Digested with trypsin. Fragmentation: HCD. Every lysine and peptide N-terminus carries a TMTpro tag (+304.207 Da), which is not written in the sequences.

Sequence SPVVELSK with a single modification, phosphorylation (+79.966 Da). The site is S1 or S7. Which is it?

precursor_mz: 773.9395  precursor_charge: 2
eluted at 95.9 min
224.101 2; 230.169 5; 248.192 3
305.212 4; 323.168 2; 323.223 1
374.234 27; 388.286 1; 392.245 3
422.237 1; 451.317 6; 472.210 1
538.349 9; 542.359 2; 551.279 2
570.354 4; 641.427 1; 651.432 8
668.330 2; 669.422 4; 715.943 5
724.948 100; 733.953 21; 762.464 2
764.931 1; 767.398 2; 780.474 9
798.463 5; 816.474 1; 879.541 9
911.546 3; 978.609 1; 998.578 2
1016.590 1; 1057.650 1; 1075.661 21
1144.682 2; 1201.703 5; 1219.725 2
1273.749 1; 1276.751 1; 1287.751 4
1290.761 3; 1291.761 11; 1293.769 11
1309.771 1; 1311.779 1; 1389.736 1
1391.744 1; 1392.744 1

The site is S1, that is, S(+79.97)PVVELSK. It is S1, and not S7, that fits y2 at 538.349, y4 at 780.474 and y7 at 1075.661.

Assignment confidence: confident
Peak annotations:
* 724.948 = precursor-H3PO4²⁺
* 1075.661 = y7
* 538.349 = y2
* 780.474 = y4
* 879.541 = y5
* 651.432 = y3
* 451.317 = y1
* 798.463 = b5-H3PO4
* 669.422 = b4-H3PO4
* 570.354 = b3-H3PO4
* 305.212 = tag ion
* 911.546 = b6-H3PO4
* 998.578 = b7-H3PO4
* 767.398 = b4
* 668.330 = b3
* 762.464 = y4-H2O
* 764.931 = precursor-H2O²⁺
* 1057.650 = y7-H2O
* 978.609 = y6
* 472.210 = b1